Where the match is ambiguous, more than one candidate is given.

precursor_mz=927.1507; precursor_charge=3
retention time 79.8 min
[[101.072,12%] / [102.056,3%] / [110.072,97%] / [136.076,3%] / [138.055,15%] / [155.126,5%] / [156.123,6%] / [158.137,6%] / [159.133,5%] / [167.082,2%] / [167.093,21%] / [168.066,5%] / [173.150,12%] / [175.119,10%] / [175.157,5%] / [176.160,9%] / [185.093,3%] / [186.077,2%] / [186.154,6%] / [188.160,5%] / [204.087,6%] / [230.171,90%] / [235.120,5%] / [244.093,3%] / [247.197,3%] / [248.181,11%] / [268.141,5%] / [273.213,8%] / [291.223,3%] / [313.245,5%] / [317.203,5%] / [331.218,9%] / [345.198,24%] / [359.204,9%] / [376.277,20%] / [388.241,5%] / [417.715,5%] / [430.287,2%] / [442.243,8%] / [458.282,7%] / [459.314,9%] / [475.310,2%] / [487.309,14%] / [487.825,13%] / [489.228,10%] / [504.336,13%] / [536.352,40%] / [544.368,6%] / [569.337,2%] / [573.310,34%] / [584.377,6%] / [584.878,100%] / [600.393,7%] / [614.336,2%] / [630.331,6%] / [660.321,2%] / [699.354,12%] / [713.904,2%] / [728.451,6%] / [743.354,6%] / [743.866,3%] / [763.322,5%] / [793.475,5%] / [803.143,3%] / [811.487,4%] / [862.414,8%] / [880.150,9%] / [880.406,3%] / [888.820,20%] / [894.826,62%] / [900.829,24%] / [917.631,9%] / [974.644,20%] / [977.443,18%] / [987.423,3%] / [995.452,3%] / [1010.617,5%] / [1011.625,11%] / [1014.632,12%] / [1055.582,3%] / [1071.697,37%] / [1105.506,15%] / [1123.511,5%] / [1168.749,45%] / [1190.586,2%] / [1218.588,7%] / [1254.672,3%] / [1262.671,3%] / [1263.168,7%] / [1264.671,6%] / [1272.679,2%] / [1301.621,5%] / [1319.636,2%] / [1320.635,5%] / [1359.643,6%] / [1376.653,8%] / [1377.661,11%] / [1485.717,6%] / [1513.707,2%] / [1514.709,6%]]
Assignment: [TMT6plex]-DLDGS[Phospho]YDQLTGHPPGPSK[TMT6plex]K[TMT6plex]
Confidence: 98%
PTMs: a TMT 6/10/11-plex tag on the N-terminus, phosphorylation on S5, a TMT 6/10/11-plex tag on K18 and a TMT 6/10/11-plex tag on K19; Formula: C111[13C]12H195N27[15N]3O40P; Theoretical neutral mass: 2778.4198 Da; Precursor error: +3.8 ppm; Share of listed intensity explained: 57%; Protein match: A-type potassium channel modulatory protein KCNIP2 (Kcnip2, Q9JJ69); Stretches of unproven order: S5-H12, P16-K18
Marked peaks:
y7++: 584.878
imm H: 110.072
cleaved tag: 230.171
y7: 1168.749
y6++: 536.352
y6: 1071.697
b3: 573.310
b1: 345.198
y5: 974.644
y1: 376.277
b7-H3PO4: 977.443
b8-H3PO4: 1105.506
y5++: 487.825
imm Q: 101.072
b5-H3PO4: 699.354
b11-H3PO4 isotope: 1377.661
y4++: 459.314
b6-H3PO4: 862.414
b11-H3PO4: 1376.653
b9-H3PO4: 1218.588
b2: 458.282
b4: 630.331
internal-PPGPSK[TMT6plex]: 793.475
internal-HP: 235.120
a1: 317.203
internal-DQ: 244.093
internal-PS: 185.093
imm Y: 136.076
a2: 430.287
b10-H3PO4: 1319.636
b12-H3PO4: 1513.707
internal-PS-H2O: 167.082

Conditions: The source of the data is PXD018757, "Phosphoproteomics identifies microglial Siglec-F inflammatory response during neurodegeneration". Sample origin: Mus musculus. The sample: method: TMT labelled, phosphopeptide enrichment, LC-MS/MS. The proteins were cleaved with trypsin. The fragmentation method was HCD.